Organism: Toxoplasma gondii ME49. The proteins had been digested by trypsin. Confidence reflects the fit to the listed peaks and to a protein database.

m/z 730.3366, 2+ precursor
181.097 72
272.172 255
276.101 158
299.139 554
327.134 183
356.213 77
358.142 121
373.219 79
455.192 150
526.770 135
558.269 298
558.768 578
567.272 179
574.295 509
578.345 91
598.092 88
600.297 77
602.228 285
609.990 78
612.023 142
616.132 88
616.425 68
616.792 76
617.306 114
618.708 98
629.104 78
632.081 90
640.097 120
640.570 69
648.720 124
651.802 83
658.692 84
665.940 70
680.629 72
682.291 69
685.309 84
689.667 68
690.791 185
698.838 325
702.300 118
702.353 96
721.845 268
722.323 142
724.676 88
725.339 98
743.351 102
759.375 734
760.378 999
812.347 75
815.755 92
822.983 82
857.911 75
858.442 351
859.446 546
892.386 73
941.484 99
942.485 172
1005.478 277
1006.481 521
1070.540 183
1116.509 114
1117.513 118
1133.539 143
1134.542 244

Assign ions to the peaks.
759.375 [y8]; 299.139 [a2]; 574.295 [y6]; 858.442 [y9]; 558.269 [y11-H2O++]; 602.228 [b4]; 1005.478 [y10]; 272.172 [y2]; 327.134 [b2]; 567.272 [y11++]; 276.101 [int. QM(+15.99)]; 455.192 [b3]; 1133.539 [y11]; 1117.513 [y11-NH3 iso1]; 1116.509 [y11-NH3]; 941.484 [y10-CH4SO]; 702.353 [y7]; 373.219 [y3]

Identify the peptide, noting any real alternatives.
YYQM(+15.99)VGQGGSTPR
Assignment confidence: 99%

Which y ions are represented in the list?
y2, y3, y6, y7, y8, y9, y10 and y11.

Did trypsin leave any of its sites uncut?
The peptide contains none.

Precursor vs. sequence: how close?
Theoretical m/z = 730.3354, thus error = +1.7 ppm.